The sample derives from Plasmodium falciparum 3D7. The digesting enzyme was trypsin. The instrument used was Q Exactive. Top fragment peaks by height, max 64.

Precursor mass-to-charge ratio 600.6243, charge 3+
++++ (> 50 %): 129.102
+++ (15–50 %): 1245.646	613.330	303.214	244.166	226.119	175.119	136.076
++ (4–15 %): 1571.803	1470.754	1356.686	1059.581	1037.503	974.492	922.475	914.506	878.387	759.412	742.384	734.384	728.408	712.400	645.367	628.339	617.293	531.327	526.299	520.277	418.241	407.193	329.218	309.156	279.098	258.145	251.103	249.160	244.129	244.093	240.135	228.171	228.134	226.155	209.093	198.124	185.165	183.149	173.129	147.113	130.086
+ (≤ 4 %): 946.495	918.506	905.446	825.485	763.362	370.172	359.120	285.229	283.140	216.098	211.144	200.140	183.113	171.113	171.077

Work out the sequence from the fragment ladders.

The uncharged mass of the precursor at m/z 600.6243 (3+) is 1798.851 Da.

y series, read from the C-terminus, beginning at water plus a proton (19.018):
y1 175.119: +156.101 = R
y2 303.214: +128.095 = K
y3 418.241: +115.027 = D
y4 531.327: +113.086 = L/I
y5 645.367: +114.040 = N
y6 759.412: +114.045 = N
y7 922.475: +163.063 = Y
y8 1037.503: +115.028 = D
Beyond the last y ion, up to the whole peptide (MH+): 762.36 = a gap of unknown composition

b ions: N-terminus first, starting mass one proton (1.007):
b2 244.129: +243.122 = a gap (could be D + K, or R + S, in either order)
b3 407.193: +163.064 = Y
b4 520.277: +113.084 = L/I
b6 763.362: +243.085 = a gap (could be D + Q, or E + N, or G + W, in either order)
b7 878.387: +115.025 = D

What the steps support is <243.122>YL<243.085>DYNNLDKR; they leave the rest open. L = Leu or Ile.

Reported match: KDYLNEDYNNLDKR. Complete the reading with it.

243.122: KD, 243.122 by calculation
243.085: NE, 243.086 by calculation
Peptide mass: 1798.849 Da (calculated).

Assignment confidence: 99%
Explained peaks:
immonium Y 136.08
y1 175.12
b2-H2O 226.12
b2 244.13
y2 303.21
internal-NED 359.12
b3 407.19
y3 418.24
b4 520.28
y4 531.33
b5-NH3 617.29
y5-NH3 628.34
y5 645.37
y6-NH3 742.38
y6 759.41
b6 763.36
b7 878.39
y7-NH3 905.45
y7 922.48
y8 1037.50